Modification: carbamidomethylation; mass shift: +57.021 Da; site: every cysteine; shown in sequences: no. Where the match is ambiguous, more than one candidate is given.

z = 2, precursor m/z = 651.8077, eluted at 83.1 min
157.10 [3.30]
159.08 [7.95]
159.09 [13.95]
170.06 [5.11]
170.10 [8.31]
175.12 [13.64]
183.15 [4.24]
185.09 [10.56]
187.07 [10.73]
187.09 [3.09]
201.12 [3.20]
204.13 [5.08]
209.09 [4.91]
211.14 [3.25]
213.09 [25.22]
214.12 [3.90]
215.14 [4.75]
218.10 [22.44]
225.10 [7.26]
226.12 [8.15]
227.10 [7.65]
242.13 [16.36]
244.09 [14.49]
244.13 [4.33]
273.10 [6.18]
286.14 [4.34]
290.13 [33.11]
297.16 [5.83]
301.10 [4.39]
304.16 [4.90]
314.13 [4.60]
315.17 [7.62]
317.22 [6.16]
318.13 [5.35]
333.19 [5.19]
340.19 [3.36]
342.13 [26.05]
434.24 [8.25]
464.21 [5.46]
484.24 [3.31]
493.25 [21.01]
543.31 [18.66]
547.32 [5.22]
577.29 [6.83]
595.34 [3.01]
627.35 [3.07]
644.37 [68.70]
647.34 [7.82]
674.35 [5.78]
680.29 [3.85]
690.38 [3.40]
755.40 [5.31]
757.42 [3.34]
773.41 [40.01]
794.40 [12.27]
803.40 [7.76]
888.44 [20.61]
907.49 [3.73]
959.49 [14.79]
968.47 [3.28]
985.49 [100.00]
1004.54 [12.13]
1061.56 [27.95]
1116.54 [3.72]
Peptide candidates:
1. WMPDEPLTASR, probability 0.99
PTMs: none; Calculated mass: 1301.6074 Da; Error: -5.0 ppm; Protein: Sulfate transporter family protein (SPO3058, Q5LNZ4); Protein's organism: Ruegeria pomeroyi; Observed mass: 1301.601 Da; Stretches of unproven order: A9-S10
Explained peaks:
159.08 → internal AS
159.09 → Imm-W
175.12 → y1
183.15 → internal PL-CO
185.09 → internal PD-CO
209.09 → internal EP-H2O
211.14 → internal PL
213.09 → internal PD
215.14 → internal LT
227.10 → internal EP
290.13 → a2
318.13 → b2
333.19 → y3
340.19 → internal EPL
342.13 → internal PDE
434.24 → y4
484.24 → y9-H2O^2
493.25 → y9^2
547.32 → y5
627.35 → y6-NH3
644.37 → y6
755.40 → y7-H2O
773.41 → y7
888.44 → y8
968.47 → y9-NH3
985.49 → y9
1116.54 → y10
Looks chimeric with: GEGVGVEMPELGK, 2+, precursor 651.32. Ions: b2 187.07, y2 204.13, b3 244.09, y3 317.22, y5 543.31, y6 674.35, y7 803.40, y9 959.49

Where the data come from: Species listed for the study: Alteromonas macleodii and Ruegeria pomeroyi DSS-3. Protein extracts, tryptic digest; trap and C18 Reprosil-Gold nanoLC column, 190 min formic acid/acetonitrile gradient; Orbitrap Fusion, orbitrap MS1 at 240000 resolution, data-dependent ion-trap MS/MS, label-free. Sample conditions: strain: DSS-3; material: cells; medium: acetate. Peptides were generated by digestion with trypsin. Mass spectrometer used: Orbitrap Fusion.